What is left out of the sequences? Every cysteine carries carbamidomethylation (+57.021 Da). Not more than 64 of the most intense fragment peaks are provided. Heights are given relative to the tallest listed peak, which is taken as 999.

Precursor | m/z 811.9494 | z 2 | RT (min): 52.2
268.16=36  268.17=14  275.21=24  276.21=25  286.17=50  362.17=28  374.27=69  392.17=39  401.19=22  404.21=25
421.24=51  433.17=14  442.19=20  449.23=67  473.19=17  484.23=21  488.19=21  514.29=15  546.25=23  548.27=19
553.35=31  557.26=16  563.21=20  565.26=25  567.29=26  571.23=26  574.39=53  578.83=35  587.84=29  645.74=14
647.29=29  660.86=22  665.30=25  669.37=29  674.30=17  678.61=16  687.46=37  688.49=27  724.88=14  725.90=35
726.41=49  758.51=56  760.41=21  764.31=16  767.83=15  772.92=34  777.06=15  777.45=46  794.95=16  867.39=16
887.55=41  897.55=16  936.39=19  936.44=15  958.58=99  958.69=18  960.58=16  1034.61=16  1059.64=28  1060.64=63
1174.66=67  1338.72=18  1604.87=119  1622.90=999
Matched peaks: 275.21 = y2, 374.27 = y3, 574.39 = y5, 687.46 = y6, 758.51 = y7, 887.55 = y8, 958.58 = y9, 1059.64 = y10, 1174.66 = y11, 587.84 = y11^2, 669.37 = y12^2, 725.90 = y13^2, 449.23 = b4, 665.30 = b6, 936.44 = b9, 578.83 = y11-H2O^2, 660.86 = y12-NH3^2, 268.17 = b3-H2O, 546.25 = b5-H2O, 647.29 = b6-H2O, 421.24 = a4, 1622.90 = parent, 726.41 = y13^2 13C
Putative peptide: ATLYDTAEAISLVKK
Estimated confidence: confident, 99%
Formula: C73H123N17O24
Precursor error: -5.2 ppm
Bonds covered: 11 of 14
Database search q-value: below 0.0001
Order taken from the database: A1-T2, S11-L12

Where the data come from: enzyme=trypsin.